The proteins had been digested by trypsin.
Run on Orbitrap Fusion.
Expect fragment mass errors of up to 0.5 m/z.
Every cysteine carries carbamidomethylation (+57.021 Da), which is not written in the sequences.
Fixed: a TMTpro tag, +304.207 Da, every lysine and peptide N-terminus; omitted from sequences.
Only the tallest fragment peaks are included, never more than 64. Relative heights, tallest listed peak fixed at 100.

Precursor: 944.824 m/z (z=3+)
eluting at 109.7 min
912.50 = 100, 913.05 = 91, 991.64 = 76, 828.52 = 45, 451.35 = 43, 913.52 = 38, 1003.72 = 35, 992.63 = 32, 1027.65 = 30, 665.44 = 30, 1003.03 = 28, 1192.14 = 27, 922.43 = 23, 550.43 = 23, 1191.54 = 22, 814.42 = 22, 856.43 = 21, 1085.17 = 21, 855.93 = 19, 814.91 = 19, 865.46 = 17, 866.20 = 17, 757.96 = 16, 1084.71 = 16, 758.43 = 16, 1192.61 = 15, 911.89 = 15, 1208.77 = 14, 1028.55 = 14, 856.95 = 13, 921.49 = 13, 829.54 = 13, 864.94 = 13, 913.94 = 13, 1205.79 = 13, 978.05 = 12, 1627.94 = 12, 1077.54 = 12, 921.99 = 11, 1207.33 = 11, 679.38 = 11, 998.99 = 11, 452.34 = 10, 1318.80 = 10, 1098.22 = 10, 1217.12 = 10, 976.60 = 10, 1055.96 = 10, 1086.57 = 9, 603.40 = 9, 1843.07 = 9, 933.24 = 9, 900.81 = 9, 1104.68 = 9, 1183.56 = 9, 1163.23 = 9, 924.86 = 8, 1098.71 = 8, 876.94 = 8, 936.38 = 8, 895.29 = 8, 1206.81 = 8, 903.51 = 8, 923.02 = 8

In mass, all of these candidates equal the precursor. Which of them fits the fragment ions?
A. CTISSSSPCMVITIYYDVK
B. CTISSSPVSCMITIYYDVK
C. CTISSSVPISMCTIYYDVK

A, sequence CTISSSSPCMVITIYYDVK. How many b and y ions does each candidate match? 14 for A, 12 for B and 11 for C.

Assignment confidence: 99%
Assigned peaks:
ion	m/z
b14-H2O 2+ or a6	912.50
y5	991.64
y4	828.52
y1	451.35
y5 isotope	992.63
b7	1027.65
y3	665.44
b15 2+	1003.03
b6-H2O	922.43
y2	550.43
b18 2+	1191.54
b12 2+	814.42
b13-H2O 2+	855.93
b11 2+	757.96
b16 2+	1084.71
b7 isotope	1028.55
b14 2+	921.49
y4 isotope	829.54
b13 2+	864.94
y7	1205.79
b12	1627.94
y16 2+	1077.54
b3	679.38
y1 isotope	452.34
y8	1318.80
y7 2+	603.40
y6	1104.68
y7 isotope	1206.81
y12 2+	903.51